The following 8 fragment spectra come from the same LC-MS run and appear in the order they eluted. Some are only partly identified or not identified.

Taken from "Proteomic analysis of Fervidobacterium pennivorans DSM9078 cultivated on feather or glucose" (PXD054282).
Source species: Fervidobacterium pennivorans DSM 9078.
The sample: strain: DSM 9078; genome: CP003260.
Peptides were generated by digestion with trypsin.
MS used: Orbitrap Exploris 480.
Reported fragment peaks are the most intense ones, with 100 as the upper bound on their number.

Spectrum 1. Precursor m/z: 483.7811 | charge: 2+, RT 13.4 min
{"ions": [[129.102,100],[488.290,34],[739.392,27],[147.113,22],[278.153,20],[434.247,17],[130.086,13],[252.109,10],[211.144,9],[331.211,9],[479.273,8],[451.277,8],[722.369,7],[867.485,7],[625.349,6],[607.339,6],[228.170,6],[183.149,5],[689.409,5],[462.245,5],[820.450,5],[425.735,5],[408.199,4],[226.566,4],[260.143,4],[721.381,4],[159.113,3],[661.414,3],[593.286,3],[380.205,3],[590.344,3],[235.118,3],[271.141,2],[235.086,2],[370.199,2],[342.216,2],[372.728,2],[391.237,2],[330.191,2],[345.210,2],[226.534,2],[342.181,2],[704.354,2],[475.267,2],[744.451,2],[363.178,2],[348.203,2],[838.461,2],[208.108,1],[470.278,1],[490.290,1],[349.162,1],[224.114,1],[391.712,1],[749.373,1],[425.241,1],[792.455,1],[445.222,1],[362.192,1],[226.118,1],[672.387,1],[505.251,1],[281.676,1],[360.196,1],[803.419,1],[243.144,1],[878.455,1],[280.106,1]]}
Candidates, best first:
#1 VKNHPIMK	99%
Interpreted peaks:
mz,ion
129.102,y1-H2O
130.086,y1-NH3
147.113,y1
211.144,b2-NH3
224.114,int. NH-CO
228.170,b2
235.118,int. HP
243.144,int. KN
252.109,int. NH
260.143,y2-H2O
278.153,y2
342.181,int. PIM
342.216,b3
345.210,b6++
348.203,int. HPI
349.162,int. NHP
370.199,y6++
380.205,int. KNH
391.237,y3
425.735,y7-NH3++
434.247,y7++
451.277,a4
462.245,b4-NH3
470.278,y4-H2O
475.267,prec-NH3++
479.273,b4
488.290,y4
625.349,y5
661.414,a6
672.387,b6-NH3
689.409,b6
722.369,y6-NH3
739.392,y6
792.455,a7
803.419,b7-NH3
820.450,b7
867.485,y7

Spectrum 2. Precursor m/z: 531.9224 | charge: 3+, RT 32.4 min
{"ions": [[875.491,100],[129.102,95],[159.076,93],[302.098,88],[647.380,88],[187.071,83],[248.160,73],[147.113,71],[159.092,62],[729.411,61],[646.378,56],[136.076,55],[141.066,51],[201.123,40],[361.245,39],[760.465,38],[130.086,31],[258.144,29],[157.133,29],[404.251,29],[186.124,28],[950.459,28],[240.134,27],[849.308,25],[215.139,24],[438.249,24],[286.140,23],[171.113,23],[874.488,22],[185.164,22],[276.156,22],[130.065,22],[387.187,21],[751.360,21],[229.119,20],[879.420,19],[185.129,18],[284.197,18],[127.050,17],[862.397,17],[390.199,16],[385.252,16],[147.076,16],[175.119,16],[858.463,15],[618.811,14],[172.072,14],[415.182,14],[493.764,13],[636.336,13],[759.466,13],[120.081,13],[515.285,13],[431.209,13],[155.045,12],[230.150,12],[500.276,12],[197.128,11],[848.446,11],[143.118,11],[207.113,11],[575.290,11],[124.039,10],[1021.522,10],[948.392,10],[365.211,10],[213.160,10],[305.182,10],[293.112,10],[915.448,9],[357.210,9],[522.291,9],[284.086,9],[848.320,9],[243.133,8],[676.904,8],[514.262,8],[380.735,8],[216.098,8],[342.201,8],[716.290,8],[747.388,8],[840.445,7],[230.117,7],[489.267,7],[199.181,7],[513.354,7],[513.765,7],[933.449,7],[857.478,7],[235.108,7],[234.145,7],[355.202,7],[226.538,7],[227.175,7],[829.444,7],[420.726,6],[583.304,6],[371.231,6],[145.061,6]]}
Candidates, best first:
#1 GNWSGAYEPEKVEK	99%
Interpreted peaks:
mz,ion
129.102,y1-H2O
130.086,y1-NH3
136.076,immonium Y
147.113,y1
155.045,b2-NH3
159.092,immonium W
172.072,b2
216.098,int. SGA
258.144,y2-H2O
276.156,y2
357.210,y3-H2O
365.211,y6++
420.726,y7-H2O++
575.290,y10++
618.811,y11++
729.411,y6
840.445,y7-H2O
848.320,b8-NH3
858.463,y7
1021.522,y8

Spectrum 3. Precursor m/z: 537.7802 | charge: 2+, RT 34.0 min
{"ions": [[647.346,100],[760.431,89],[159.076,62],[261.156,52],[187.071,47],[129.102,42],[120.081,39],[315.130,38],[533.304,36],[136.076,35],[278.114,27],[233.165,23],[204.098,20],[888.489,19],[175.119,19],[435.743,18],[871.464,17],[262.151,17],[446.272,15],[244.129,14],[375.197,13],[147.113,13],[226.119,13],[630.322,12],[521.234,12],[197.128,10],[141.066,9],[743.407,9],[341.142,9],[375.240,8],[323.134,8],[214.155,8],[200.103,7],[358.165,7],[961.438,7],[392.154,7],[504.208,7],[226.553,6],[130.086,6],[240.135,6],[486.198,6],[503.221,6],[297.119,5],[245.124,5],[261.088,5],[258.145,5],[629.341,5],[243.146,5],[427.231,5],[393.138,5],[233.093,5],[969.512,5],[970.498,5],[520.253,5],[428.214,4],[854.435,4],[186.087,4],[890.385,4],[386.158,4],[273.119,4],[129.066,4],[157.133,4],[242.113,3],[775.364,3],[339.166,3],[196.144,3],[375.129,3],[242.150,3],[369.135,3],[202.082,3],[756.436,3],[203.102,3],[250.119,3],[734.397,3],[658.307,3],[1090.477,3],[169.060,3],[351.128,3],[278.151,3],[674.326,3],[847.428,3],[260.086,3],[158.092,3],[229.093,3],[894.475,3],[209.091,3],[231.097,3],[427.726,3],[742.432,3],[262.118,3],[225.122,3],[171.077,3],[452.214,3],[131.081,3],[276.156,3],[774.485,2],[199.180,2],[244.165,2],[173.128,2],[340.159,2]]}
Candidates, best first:
#1 DAQLNSALSR	99%
Interpreted peaks:
mz,ion
158.092,y1-NH3
159.076,a2
169.060,b2-H2O
175.119,y1
187.071,b2
200.103,int. AQ
202.082,int. NS
214.155,int. QL-CO
242.150,int. QL
245.124,y2-NH3
262.151,y2
273.119,int. NSA
297.119,b3-H2O
315.130,b3
427.231,int. AQLN
428.214,b4
435.743,y8-H2O++
446.272,y4
533.304,y5
629.341,y6-H2O
630.322,y6-NH3
647.346,y6
743.407,y7-NH3
760.431,y7
871.464,y8-NH3
888.489,y8

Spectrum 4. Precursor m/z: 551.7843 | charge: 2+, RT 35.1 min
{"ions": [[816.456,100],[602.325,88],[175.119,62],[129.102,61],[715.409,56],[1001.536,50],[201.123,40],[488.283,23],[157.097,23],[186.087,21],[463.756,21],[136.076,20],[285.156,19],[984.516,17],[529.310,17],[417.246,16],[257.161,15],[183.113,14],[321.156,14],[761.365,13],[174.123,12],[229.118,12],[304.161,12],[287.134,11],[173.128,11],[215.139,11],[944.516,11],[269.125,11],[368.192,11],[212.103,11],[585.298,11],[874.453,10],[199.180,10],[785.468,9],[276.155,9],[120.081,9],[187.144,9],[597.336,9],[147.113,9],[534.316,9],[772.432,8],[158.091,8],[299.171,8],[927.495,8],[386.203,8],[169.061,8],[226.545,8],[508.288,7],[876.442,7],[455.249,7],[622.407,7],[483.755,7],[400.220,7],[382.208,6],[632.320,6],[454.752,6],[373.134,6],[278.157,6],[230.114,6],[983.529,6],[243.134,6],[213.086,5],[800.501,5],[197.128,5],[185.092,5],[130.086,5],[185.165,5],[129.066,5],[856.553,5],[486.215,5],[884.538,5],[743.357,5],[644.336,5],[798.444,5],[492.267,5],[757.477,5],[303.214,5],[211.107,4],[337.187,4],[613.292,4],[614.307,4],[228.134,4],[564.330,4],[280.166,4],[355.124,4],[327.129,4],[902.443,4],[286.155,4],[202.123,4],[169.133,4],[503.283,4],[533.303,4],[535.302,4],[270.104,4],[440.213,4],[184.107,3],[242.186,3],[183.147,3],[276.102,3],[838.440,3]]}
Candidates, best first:
#1 EVIEENLKE	80%
#2 something else	20%
Interpreted peaks:
mz,ion
201.123,a2
211.107,b2-H2O
229.118,b2
276.155,y2
503.283,y4
614.307,y5-H2O
632.320,y5
743.357,y6-H2O
761.365,y6
874.453,y7

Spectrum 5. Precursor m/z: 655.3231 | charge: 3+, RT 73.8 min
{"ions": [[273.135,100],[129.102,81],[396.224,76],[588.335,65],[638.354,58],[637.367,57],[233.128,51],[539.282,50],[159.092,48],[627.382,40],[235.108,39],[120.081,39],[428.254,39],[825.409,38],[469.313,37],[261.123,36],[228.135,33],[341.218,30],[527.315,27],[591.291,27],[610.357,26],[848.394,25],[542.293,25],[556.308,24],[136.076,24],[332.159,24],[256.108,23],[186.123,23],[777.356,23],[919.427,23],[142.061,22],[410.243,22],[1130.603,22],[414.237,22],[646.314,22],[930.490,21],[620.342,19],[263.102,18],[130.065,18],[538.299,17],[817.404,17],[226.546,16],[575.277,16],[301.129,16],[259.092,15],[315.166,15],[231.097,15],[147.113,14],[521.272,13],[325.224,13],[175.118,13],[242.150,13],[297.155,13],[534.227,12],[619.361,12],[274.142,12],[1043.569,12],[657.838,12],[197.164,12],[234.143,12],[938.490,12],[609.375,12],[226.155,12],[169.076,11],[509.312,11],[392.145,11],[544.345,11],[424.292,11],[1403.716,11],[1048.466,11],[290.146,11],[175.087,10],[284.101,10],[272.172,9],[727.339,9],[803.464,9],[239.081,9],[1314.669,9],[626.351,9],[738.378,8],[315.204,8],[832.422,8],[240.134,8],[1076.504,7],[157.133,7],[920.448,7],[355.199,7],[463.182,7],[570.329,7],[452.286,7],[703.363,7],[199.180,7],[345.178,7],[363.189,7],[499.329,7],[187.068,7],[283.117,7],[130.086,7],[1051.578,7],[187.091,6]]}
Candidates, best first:
#1 NWPYAW(ox)SLLNDPKESK	75%
#2 something else	25%
Interpreted peaks:
mz,ion
129.102,y1-H2O
130.086,y1-NH3
136.076,immonium Y
147.113,y1
159.092,immonium W
234.143,y2
273.135,a2
283.117,b2-H2O
284.101,b2-NH3
301.129,b2
332.159,int. PYA
341.218,int. LLN
345.178,y3-H2O
355.199,int. PKE
363.189,y3
570.329,y5-H2O
588.335,y5
657.838,y11-H2O++
703.363,y6
817.404,y7
832.422,y14++
930.490,y8
1043.569,y9
1130.603,y10
1314.669,y11-H2O
1403.716,y12

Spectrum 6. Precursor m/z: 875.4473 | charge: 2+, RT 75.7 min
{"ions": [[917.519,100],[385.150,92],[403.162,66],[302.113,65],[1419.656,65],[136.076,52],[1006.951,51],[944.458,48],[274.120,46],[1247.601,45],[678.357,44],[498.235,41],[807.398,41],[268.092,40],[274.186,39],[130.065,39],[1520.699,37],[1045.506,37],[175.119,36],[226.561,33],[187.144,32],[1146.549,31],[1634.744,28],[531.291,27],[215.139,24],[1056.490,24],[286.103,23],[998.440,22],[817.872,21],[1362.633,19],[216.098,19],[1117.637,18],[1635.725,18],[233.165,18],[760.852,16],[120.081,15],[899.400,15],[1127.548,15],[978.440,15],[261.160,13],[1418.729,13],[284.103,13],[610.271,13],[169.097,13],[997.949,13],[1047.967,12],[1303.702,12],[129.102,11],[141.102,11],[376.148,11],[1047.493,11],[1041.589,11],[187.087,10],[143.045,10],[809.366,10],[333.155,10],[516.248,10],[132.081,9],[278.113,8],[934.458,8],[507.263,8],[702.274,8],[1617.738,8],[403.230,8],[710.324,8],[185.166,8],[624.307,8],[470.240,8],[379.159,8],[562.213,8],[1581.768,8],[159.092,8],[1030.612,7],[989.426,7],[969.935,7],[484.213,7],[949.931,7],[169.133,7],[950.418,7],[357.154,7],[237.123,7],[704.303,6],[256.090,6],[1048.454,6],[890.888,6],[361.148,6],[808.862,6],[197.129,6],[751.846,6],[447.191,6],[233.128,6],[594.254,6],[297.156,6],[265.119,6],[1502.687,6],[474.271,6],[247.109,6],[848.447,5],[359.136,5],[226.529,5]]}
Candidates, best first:
#1 APYDGESIPGGYAIALR	85%
#2 something else	15%
Interpreted peaks:
mz,ion
136.076,immonium Y
141.102,a2
169.097,b2
175.119,y1
447.191,b4
702.274,b7-H2O
917.519,y9
1030.612,y10
1117.637,y11
1303.702,y13
1418.729,y14

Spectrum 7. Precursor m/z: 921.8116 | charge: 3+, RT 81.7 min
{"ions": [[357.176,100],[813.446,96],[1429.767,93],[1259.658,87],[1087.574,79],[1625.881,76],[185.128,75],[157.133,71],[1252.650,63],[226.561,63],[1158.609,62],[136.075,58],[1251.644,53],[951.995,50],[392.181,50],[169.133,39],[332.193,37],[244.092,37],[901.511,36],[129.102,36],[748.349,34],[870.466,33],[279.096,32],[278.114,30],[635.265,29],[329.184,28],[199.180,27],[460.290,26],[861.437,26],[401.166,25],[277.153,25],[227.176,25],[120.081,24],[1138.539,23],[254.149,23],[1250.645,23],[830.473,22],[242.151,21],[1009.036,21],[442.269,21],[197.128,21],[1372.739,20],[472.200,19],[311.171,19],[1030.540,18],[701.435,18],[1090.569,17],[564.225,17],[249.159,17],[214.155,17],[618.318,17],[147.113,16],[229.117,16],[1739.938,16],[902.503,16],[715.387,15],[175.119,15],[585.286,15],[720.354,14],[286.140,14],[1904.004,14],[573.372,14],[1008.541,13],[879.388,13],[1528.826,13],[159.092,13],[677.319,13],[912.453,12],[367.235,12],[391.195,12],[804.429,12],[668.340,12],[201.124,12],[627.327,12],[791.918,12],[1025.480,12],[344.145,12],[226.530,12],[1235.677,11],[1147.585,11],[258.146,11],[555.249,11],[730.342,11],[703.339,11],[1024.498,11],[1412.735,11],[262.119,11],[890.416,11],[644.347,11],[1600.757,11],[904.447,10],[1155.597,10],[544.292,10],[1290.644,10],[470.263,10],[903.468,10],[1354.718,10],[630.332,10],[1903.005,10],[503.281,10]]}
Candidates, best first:
#1 IAGDIDYIYNPVGLTAGEAEQLKGQK	99%
Interpreted peaks:
mz,ion
129.102,y1-H2O
136.075,immonium Y
147.113,y1
157.133,a2
169.133,int. PV-CO
185.128,b2
197.128,int. PV
201.124,int. DI-CO
214.155,a3
229.117,int. DI
242.151,b3
244.092,int. AGD
249.159,int. YI-CO
254.149,int. PVG
258.146,y2-NH3
277.153,int. YI
278.114,int. YN
279.096,int. DY
286.140,int. GDI
311.171,int. NPV
329.184,a4
332.193,y3
344.145,int. DID
357.176,b4
367.235,int. PVGL
391.195,int. IYN
392.181,int. IDY
401.166,int. GDID
442.269,a5
460.290,y4
470.263,b5
544.292,y10++
555.249,int. DYIY
573.372,y5
585.286,b6
630.332,y12++
701.435,y6
715.387,y14++
720.354,a7
730.342,b7-H2O
748.349,b7
813.446,y16++
830.473,y7
861.437,b8
870.466,y17++
901.511,y8
951.995,y18++
1008.541,y19++
1009.036,y19++ 13C
1024.498,b9
1030.540,y9
1087.574,y10
1138.539,b10
1147.585,y21++
1158.609,y11
1252.650,y23-H2O++
1259.658,y12
1354.718,y13-H2O
1372.739,y13
1412.735,y14-NH3
1429.767,y14
1528.826,y15
1625.881,y16
1739.938,y17
1903.005,y18
1904.004,y18 13C

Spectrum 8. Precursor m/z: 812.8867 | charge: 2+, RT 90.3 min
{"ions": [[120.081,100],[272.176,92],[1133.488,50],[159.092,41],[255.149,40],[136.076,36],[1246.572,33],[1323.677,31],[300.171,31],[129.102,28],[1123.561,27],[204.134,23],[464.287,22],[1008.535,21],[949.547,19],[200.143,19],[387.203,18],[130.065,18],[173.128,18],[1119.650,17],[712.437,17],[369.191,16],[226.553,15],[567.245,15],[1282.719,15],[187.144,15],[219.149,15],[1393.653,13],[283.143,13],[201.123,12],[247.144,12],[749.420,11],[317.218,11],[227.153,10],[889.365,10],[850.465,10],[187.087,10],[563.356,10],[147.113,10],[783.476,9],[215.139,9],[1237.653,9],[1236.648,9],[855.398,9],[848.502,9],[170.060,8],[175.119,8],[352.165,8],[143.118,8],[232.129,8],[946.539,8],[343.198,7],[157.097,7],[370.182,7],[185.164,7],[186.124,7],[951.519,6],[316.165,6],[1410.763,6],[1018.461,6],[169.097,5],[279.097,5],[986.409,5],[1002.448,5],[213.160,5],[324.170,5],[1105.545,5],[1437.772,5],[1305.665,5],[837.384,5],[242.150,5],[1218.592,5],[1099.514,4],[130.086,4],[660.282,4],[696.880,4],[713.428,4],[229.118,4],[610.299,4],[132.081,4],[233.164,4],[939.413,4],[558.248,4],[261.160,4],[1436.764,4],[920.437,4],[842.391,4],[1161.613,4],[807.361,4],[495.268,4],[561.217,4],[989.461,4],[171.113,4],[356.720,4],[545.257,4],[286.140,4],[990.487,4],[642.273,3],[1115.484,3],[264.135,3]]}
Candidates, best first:
#1 FPHIDSGTYDIFVGG	99%
Interpreted peaks:
mz,ion
120.081,immonium F
136.076,immonium Y
232.129,y3
495.268,b4
558.248,b10-H2O++
567.245,b10++
610.299,b5
837.384,b8-H2O
855.398,b8
1018.461,b9
1115.484,b10-H2O
1133.488,b10
1246.572,b11
1393.653,b12